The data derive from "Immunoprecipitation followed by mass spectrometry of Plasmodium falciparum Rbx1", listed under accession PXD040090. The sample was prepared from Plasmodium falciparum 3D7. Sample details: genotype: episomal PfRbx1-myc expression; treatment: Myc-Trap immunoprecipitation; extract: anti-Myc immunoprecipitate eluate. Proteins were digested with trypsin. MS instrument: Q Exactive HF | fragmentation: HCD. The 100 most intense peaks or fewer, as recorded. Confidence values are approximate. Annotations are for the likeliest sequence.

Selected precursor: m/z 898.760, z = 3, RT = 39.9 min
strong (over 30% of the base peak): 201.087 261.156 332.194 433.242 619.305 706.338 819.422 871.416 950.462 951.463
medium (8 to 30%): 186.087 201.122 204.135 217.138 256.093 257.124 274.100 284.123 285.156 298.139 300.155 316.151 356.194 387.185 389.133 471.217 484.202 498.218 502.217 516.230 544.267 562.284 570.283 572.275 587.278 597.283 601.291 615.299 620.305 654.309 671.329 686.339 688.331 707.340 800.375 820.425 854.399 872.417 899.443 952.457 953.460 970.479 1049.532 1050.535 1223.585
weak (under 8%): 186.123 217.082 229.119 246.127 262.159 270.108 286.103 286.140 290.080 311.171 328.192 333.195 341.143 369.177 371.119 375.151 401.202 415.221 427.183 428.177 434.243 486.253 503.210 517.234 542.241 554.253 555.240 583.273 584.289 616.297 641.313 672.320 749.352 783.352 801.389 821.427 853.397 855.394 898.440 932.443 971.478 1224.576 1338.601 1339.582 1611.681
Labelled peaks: 186.09: AN internal; 186.12: y2-H2O; 201.09: b2; 201.12: VT internal; 204.14: y2; 217.08: TD internal; 229.12: EV internal; 257.12: ANA internal; 261.16: y3; 262.16: y3 13C; 285.16: VAN internal; 286.14: DVA internal; 290.08: DC(pam) internal; 298.14: VTD-H2O internal; 300.16: b3; 316.15: VTD internal; 332.19: y4; 333.20: y4 13C; 356.19: VANA internal; 375.15: SGET internal; 387.19: TDVA internal; 389.13: DGTD internal; 401.20: b4; 415.22: VTDV internal; 433.24: y5; 434.24: y5 13C; 498.22: b5-H2O; 516.23: b5; 517.23: b5 13C; 562.28: y6; 597.28: b6-H2O; 601.29: y7-H2O; 615.30: b6; 616.30: b6 13C; 619.31: y7; 620.31: y7 13C; 686.34: b7; 688.33: y8-H2O; 706.34: y8; 707.34: y8 13C; 783.35: b8-NH3; 800.38: b8; 819.42: y9; 820.43: y9 13C; 821.43: y9 13C2; 871.42: b9; 872.42: b9 13C; 932.44: y10-H2O; 950.46: y10; 951.46: y10 13C; 970.48: b10; 971.48: b10 13C; 1049.53: y11; 1050.54: y11 13C; 1223.59: y12; 1338.60: y13
Best candidate: AEVTDVANAVLDGTDC(pam)VMLSGETAGGK
ID confidence: 0.90
Share of listed intensity explained: 76%
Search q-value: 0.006